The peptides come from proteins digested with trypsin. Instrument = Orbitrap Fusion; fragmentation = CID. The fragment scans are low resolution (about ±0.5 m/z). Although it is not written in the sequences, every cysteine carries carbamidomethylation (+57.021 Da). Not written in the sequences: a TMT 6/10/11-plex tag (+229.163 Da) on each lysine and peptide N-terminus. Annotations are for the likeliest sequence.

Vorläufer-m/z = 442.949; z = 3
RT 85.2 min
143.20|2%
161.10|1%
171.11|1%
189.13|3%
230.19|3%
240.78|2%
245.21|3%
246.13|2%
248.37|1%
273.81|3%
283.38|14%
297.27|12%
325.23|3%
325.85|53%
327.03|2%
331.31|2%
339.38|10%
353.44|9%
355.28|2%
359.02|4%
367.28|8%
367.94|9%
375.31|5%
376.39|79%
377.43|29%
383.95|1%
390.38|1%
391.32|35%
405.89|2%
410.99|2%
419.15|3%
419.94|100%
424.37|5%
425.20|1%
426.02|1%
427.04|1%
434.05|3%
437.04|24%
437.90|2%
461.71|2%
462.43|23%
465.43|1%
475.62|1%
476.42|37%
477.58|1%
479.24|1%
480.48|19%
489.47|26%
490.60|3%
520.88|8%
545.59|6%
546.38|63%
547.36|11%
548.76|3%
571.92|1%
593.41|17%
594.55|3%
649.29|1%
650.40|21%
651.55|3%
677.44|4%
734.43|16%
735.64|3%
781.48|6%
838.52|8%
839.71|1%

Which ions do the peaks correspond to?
{"y1": 376.39, "y2": 489.47, "y2^2": 245.21, "y3": 546.38, "y3^2": 273.81, "y4": 677.44, "y4^2": 339.38, "y5": 734.43, "y5^2": 367.94, "y6^2": 424.37, "b1": 367.28, "b2": 480.48, "b2^2": 240.78, "b3": 593.41, "b3^2": 297.27, "b4": 650.40, "b4^2": 325.85, "b5": 781.48, "b5^2": 391.32, "b6": 838.52, "b6^2": 419.94, "b7^2": 476.42, "b2-H2O": 462.43, "precursor-H2O^3": 437.04, "y1+i": 377.43, "y2+i": 490.60, "y3+i": 547.36, "b3+i": 594.55, "b4+i": 651.55, "b6+i": 839.71}

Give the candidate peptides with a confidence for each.
  HLLGMGLK (prob. 99%)

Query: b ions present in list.
b1, b2, b3, b4, b5, b6 and b7.